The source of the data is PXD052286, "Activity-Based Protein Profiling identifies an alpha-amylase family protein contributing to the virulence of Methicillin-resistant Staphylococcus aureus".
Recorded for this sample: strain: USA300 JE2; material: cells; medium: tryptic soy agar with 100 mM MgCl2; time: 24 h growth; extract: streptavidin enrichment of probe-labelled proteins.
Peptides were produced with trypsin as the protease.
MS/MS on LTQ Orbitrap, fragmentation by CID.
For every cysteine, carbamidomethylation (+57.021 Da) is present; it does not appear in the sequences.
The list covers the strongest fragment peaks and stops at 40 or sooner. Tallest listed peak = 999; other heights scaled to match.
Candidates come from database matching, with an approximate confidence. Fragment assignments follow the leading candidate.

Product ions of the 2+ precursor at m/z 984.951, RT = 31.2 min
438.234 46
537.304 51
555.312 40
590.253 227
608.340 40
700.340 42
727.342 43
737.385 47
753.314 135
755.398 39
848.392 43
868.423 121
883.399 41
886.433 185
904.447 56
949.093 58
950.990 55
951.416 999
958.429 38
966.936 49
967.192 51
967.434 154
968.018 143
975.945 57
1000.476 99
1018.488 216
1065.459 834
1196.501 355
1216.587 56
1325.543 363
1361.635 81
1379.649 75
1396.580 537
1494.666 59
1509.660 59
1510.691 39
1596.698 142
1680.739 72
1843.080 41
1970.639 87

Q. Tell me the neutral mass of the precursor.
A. The neutral mass is 1967.887 Da, from (m/z − 1.00728) × 2.

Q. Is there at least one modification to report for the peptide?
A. The answer is no.

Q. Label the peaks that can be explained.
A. 555.312: b6-H2O | 590.253: y5 | 753.314: y6 | 755.398: b8-H2O | 848.392: y15^2+ | 886.433: b9-H2O | 904.447: b9 | 951.416: y8 | 975.945: precursor-H2O^2+ | 1000.476: b10-H2O | 1018.488: b10 | 1065.459: y9 | 1196.501: y10 | 1216.587: b12 | 1325.543: y11 | 1361.635: b13-H2O | 1379.649: b13 | 1396.580: y12 | 1494.666: b14 | 1509.660: y13 | 1596.698: y14 | 1680.739: b16

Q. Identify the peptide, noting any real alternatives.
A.
  VSSVSIAEMNPTYDADNR [very strong]

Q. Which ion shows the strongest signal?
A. The ion y8 accounts for m/z 951.416: the last 8 residues (PTYDADNR), charge 1+.

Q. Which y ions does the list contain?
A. y5, y6, y8, y9, y10, y11, y12, y13, y14 and y15.

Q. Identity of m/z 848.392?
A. At m/z 848.392: y15^2+, corresponding to the last 15 residues (VSIAEMNPTYDADNR), charge 2+.